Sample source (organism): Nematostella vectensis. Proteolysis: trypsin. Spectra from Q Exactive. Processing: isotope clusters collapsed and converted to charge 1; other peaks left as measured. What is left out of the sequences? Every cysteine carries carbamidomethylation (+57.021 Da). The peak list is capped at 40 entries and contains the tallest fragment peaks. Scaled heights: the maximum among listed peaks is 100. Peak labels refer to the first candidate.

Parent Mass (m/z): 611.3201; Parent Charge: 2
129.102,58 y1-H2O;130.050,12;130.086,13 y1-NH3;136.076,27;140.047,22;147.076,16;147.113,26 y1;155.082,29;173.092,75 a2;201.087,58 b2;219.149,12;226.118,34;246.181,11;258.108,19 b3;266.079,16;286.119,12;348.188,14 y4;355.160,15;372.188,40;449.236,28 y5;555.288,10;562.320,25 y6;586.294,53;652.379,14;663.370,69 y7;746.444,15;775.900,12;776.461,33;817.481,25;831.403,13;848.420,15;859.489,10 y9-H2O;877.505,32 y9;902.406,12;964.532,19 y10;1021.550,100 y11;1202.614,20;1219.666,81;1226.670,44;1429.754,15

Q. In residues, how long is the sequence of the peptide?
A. Residue count: 13.

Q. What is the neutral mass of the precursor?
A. Using (m/z − 1.00728) × 2, the mass is 1220.626 Da.

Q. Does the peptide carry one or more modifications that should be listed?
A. None to report.

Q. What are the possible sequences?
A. AEGSTLTLTGGSK, 99%

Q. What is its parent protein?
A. Vesicle-fusing ATPase (NEMVEDRAFT_v1g171134, A7SJ74), residues 187 to 199.

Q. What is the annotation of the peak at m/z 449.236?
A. m/z 449.236 = y5; the last 5 residues (TGGSK), charge 1+.